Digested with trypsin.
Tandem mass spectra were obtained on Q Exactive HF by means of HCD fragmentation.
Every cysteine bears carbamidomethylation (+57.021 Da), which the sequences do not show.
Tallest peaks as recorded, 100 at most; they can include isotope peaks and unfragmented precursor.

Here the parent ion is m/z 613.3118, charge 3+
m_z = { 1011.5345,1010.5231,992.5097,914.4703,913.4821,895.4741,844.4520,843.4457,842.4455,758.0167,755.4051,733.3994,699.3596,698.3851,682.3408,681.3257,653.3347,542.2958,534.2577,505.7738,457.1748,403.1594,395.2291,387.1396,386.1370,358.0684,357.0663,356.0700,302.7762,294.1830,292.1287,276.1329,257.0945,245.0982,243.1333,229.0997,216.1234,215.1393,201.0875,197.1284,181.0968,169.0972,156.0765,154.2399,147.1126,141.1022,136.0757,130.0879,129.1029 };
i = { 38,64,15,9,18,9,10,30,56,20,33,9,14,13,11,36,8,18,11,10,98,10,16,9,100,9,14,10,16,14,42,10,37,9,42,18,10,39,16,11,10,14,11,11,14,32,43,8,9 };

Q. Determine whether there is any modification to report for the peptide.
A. Modifications to report: none.

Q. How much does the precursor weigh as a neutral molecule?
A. It is 1836.914 Da, since (m/z − 1.00728) × 3 gives that value.

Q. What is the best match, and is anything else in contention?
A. LEYQFFPASGGVFTFK
Certainty: secure
Competing matches: none in contention

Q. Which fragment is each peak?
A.
m/z 147.1126: y1
m/z 294.1830: y2
m/z 395.2291: y3
m/z 542.2958: y4
m/z 698.3851: y6
m/z 755.4051: y7
m/z 842.4455: y8
m/z 913.4821: y9
m/z 1010.5231: y10
m/z 505.7738: y10^2+
m/z 243.1333: b2
m/z 534.2577: b4
m/z 681.3257: b5
m/z 129.1029: y1-H2O
m/z 130.0879: y1-NH3
m/z 895.4741: y9-H2O
m/z 992.5097: y10-H2O
m/z 215.1393: a2
m/z 141.1022: internal PA-CO
m/z 169.0972: internal PA
m/z 276.1329: internal QF
m/z 292.1287: internal YQ
m/z 136.0757: imm Y
m/z 843.4457: y8 isotope
m/z 844.4520: y8 2nd isotope
m/z 1011.5345: y10 isotope